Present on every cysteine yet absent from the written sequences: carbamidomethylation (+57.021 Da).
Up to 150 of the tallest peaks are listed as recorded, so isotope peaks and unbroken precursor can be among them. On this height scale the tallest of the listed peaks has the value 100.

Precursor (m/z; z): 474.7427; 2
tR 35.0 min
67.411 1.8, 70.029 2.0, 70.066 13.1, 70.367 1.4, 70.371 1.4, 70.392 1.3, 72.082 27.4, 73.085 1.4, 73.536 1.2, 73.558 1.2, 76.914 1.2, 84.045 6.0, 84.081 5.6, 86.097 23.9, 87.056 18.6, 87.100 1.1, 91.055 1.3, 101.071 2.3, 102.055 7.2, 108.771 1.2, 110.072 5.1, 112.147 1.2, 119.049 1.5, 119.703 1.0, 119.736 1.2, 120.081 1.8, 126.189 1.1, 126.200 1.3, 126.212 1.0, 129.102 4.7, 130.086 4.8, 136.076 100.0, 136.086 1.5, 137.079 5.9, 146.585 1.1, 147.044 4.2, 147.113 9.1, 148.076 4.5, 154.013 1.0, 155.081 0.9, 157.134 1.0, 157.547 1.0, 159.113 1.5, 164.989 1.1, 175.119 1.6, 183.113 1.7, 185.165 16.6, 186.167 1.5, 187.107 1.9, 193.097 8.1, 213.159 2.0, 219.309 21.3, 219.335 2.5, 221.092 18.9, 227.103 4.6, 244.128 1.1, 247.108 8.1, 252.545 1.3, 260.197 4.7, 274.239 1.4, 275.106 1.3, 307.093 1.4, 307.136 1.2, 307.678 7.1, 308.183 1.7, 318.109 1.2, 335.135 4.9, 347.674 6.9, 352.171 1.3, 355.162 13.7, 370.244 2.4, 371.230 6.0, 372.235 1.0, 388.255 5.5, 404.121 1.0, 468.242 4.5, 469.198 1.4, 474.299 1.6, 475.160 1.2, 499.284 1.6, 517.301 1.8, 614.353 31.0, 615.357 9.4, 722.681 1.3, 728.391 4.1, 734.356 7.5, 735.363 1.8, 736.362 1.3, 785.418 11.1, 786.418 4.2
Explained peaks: 136.076: Imm-Y; 614.353: y5; 86.097: Imm-L/I; 221.092: b2; 87.056: Imm-N; 355.162: internal PEQ; 70.066: Imm-P; 785.418: y7; 615.357: y5+i; 147.113: y1; 193.097: a2; 102.055: Imm-E; 307.678: y5²⁺; 84.045: Imm-E-H2O; 371.230: y3-NH3; 137.079: Imm-Y+i; 84.081: Imm-K-NH3; 388.255: y3; 335.135: b3; 130.086: y1-NH3; 129.102: y1-H2O; 260.197: y2; 227.103: internal PE; 468.242: internal PEQL; 786.418: y7+i; 728.391: y6; 370.244: y3-H2O; 101.071: Imm-Q; 517.301: y4; 308.183: y5²⁺+i; 499.284: y4-H2O; 318.109: b3-NH3; 307.136: a3; 87.100: Imm-L/I+i; 372.235: y3-NH3+i
Interpretation: YGNPEQLK
ID confidence: near certain, 99%
Molecular formula: C42H65N11O14
Calculated monoisotopic mass: 947.4712 Da
Share of listed intensity explained: 68%
Bond coverage: 7 of 7
Stretches of unproven order: none

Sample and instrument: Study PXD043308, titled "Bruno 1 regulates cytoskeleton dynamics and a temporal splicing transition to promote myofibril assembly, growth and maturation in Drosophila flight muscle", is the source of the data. Biological source: Drosophila melanogaster. Experimental condition: material: flight muscle. The digestion used trypsin. Spectra from Q Exactive HF, fragmentation method HCD.